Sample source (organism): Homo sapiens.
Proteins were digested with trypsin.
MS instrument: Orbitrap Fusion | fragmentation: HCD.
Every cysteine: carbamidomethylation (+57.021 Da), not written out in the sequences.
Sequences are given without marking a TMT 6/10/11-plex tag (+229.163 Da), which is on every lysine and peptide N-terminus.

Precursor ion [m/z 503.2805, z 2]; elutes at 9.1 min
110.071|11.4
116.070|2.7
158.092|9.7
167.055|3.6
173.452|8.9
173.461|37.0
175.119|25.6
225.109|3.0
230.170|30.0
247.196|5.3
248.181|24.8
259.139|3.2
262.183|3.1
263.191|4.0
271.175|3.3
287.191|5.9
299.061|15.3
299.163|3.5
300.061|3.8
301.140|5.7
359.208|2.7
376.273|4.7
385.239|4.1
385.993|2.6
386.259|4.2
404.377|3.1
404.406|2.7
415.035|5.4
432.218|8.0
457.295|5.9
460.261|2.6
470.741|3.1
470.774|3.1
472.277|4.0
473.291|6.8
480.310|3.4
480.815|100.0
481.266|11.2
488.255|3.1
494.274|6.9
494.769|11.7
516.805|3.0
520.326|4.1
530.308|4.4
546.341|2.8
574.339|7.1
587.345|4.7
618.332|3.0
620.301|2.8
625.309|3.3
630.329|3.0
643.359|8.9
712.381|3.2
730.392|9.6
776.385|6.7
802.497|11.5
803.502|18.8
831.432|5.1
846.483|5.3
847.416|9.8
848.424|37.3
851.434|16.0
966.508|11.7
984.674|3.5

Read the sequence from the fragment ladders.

With a charge of 2+, the precursor at m/z 503.2805 amounts to 1004.546 Da as a neutral molecule.

We read the b series from the N-terminus, starting from a proton (1.007):
b1 287.191: +286.184 = G with the terminal +229.16
b2 386.259: +99.068 = V
b(n) 643.359: +257.100 = a gap, perhaps A + W, or C(+57.02) + P, or E + Q
b(n) 730.392: +87.033 = S
b(n) 831.432: +101.040 = T
Difference between MH+ less water and the last b ion: 156.11 = R

So far the sequence reads GV[gap 257.100]STR, with masses in place of the unread parts.

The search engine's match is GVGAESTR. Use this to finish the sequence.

Gap 257.100 -> GAE (257.101)
The peptide's calculated mass is 1004.545 Da.

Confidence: probable, 90%
Labelled peaks:
158.092 → y1-NH3
175.119 → y1
230.170 → whole tag
259.139 → y2-NH3
287.191 → b1
386.259 → b2
494.274 → p-H2O²⁺
494.769 → p-NH3²⁺
620.301 → y6
643.359 → b5
712.381 → b6-H2O
730.392 → b6
831.432 → b7